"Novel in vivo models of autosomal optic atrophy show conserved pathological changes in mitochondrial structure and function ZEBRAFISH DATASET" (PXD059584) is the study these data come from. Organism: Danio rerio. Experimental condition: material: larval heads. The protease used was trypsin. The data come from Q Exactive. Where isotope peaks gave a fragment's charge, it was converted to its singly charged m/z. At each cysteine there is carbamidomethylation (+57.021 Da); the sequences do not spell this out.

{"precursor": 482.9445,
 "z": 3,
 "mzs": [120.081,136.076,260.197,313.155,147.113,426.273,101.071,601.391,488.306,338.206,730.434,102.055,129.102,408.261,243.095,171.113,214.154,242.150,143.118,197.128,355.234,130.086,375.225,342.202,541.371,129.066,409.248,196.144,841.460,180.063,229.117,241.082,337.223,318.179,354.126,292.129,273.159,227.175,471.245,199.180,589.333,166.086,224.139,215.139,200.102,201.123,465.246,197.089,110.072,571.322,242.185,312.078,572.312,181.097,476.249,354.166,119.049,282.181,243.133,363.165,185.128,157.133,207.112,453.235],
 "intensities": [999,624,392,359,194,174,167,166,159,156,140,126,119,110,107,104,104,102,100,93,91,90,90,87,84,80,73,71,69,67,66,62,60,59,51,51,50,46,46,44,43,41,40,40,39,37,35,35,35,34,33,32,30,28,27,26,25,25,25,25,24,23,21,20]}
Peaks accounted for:
  147.11 y1 +K
  260.20 y2 +I
  375.23 y3 +D
  488.31 y4 +L
  601.39 y5 +L
  730.43 y6 +E
  242.15 b2 +QI
  355.23 b3 +L
  426.27 b4 +A
  589.33 b5 +Y
  129.10 y1-H2O
  130.09 y1-NH3
  242.19 y2-H2O
  841.46 y7-NH3
  224.14 b2-H2O
  337.22 b3-H2O
  338.21 b3-NH3
  408.26 b4-H2O
  409.25 b4-NH3
  571.32 b5-H2O
  572.31 b5-NH3
  101.07 a1
  214.15 a2
  157.13 int. LA-CO
  185.13 int. LA
  199.18 int. IL-CO
  201.12 int. LD-CO
  215.14 int. EL-CO
  227.18 int. IL
  229.12 int. LD
  243.13 int. EL
  292.13 int. YQ
  342.20 int. LLD
  363.17 int. AYQ
  471.25 int. ELLD
  476.25 int. LAYQ
  102.06 imm(E)
  136.08 imm(Y)
Candidate sequences:
* QILAYQELLDIK, probability 0.99
PTMs: none
Error: -0.9 ppm
Neutral mass: 1445.812 Da
Order not fixed by the main ion series: Q1-I2